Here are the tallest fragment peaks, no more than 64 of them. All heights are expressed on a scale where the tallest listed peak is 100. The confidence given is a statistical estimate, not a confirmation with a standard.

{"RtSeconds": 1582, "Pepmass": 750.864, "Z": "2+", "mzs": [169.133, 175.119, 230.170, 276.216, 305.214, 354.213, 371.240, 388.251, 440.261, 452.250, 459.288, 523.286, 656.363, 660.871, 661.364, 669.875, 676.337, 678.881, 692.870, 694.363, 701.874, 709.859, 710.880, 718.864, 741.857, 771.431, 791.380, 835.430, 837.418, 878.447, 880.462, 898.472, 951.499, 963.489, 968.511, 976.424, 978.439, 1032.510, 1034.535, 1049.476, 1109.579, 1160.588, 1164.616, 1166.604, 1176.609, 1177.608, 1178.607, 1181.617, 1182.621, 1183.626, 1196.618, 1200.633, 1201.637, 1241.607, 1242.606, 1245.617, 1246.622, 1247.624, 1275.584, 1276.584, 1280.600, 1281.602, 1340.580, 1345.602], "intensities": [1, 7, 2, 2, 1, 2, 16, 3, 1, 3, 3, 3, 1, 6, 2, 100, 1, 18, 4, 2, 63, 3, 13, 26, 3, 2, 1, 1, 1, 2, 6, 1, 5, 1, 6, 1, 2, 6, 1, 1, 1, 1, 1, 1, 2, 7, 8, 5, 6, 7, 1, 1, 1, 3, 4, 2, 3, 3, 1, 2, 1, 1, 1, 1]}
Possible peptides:
* (tmtpro)-M(ox)APSQQS(ph)PVR (prob. 99%)
Mods: a TMTpro tag on the N-terminus, oxidation on M1 and phosphorylation on S7 | Formula: C53[13C]7H103N16[15N]2O22PS | Monoisotopic mass: 1499.7128 Da | Bond coverage: 6 of 9 | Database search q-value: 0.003 | Protein's organism: Homo sapiens | Observed mass: 1499.713 Da | Peptide ends: one end was not made by the enzyme
Ion assignments: 175.119: y1, 305.214: whole tag, 354.213: y3-NH3, 371.240: y3, 440.261: y4-H3PO4, 452.250: b1, 459.288: b2-CH4SO, 523.286: b2, 701.874: p-H3PO4++, 718.864: p-CH4SO++, 741.857: p-H2O++, 771.431: b5-CH4SO, 835.430: b5, 880.462: y8-H3PO4, 951.499: y9-H3PO4, 963.489: b6, 978.439: y8, 1032.510: b7-H3PO4, 1049.476: y9

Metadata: Organism(s): Homo sapiens. The digest was prepared with trypsin. Spectra were acquired by HCD fragmentation; the instrument was Orbitrap Ascend.